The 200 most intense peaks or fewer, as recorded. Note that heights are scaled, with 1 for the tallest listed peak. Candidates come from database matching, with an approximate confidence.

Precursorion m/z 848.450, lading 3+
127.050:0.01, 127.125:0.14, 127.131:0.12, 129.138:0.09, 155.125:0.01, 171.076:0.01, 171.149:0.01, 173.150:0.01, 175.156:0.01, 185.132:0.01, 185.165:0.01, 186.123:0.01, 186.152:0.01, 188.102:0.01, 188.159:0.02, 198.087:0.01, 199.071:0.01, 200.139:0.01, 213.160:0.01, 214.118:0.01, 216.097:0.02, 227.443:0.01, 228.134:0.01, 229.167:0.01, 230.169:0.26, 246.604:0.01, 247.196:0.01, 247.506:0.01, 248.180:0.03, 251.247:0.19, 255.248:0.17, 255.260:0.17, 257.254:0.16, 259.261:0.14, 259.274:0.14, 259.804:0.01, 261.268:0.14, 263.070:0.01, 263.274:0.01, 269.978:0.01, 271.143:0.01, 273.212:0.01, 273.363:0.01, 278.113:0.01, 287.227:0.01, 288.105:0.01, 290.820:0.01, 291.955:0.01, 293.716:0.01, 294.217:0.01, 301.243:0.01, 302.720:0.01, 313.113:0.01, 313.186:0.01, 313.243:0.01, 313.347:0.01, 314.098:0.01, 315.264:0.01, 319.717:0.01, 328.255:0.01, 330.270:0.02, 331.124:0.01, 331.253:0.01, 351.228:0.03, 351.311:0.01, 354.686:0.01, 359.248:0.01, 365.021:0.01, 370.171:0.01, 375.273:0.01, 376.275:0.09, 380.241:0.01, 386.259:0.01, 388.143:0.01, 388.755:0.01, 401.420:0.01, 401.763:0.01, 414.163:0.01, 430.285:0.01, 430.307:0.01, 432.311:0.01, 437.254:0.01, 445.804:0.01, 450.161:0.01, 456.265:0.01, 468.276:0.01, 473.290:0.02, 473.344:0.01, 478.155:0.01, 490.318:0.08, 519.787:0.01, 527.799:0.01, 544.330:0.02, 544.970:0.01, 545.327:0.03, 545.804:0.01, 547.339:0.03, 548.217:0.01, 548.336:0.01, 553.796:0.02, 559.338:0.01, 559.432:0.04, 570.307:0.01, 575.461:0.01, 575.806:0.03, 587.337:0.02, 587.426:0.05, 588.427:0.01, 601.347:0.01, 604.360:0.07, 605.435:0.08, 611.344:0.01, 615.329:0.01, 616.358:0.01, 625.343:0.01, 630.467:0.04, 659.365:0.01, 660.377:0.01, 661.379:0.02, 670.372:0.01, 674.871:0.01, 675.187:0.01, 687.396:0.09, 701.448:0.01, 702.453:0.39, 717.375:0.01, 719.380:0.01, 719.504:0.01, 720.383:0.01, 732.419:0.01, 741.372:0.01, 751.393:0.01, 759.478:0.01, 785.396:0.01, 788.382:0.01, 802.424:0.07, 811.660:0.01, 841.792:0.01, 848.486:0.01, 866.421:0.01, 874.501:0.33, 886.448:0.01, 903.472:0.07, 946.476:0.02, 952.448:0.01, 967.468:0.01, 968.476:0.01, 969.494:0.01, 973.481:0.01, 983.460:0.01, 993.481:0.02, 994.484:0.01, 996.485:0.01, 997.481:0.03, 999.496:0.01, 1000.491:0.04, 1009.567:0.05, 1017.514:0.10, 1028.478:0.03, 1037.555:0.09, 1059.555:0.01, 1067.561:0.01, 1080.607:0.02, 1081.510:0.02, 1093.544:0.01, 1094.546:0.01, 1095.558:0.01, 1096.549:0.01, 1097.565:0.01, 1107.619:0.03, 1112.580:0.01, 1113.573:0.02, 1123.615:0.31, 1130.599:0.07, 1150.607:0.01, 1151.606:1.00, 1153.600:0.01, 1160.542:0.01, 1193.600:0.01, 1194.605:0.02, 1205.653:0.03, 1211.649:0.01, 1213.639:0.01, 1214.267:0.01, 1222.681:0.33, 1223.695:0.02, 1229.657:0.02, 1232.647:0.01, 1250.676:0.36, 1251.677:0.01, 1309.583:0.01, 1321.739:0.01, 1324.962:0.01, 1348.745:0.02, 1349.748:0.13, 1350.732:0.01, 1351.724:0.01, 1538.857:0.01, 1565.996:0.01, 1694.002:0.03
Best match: [TMT6plex]-K[TMT6plex]N[Deamidated]GDYNVVINTDM[Oxidation]NNK[TMT6plex] (98%)
Modifications: a TMT 6/10/11-plex tag on the N-terminus, a TMT 6/10/11-plex tag on K1, deamidation on N2, oxidation on M13 and a TMT 6/10/11-plex tag on K16
Monoisotopic mass: 2542.3306 Da
Share of listed intensity explained: 65%
Bond coverage: 15 of 15
Species: Mytilus galloprovincialis
Neutral mass: 2542.328 Da
Residues the ladder does not order: none
Marked peaks: 1151.606 b6, 702.453 b2, 1250.676 b7, 874.501 b4, 1222.681 a7, 1123.615 a6, 230.169 intact tag, 127.125 reporter, 1349.748 b8, 127.131 reporter, 1017.514 y7-CH4SO, 1037.555 b5, 376.275 y1, 129.138 reporter, 687.396 y4-CH4SO, 490.318 y2, 604.360 y3, 903.472 y6-CH4SO, 1130.599 y8-CH4SO, 802.424 y5-CH4SO, 1009.567 a5, 587.426 b1, 559.432 a1, 1194.605 y8, 1081.510 y7, 473.290 y2-NH3, 1223.695 a7 M+1, 216.097 int(NT), 587.337 y3-NH3, 185.165 int(VI-CO), 967.468 y6, 751.393 y4, 186.123 int(NV-CO), 866.421 y5, 228.134 int(IN), 313.113 int(NTD-H2O), 1251.677 b7 M+1, 278.113 int(YN), 214.118 int(NV), 331.124 int(NTD), 759.478 b3, 294.217 b1++, 188.102 int(NT-CO), 588.427 b1 M+1, 263.070 int(DM[Oxidation]), 450.161 int(GDYN), 213.160 int(VI), 380.241 b3++, 198.087 int(NT-H2O), 200.139 int(IN-CO), 968.476 y6 M+1, 359.248 y1-NH3, 313.186 int(NVV)

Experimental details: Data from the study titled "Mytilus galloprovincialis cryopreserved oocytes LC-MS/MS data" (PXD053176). Species: Mytilus galloprovincialis. Recorded for this sample: material: oocytes; multiplexed conditions: seawater control, DMSO 1.5 M, ethylene glycol 1.5 M, each cryoprotectant with flash freezing or monitored slow freezing; fraction: 5. The digest was prepared with trypsin. Instrument = LTQ Orbitrap Elite.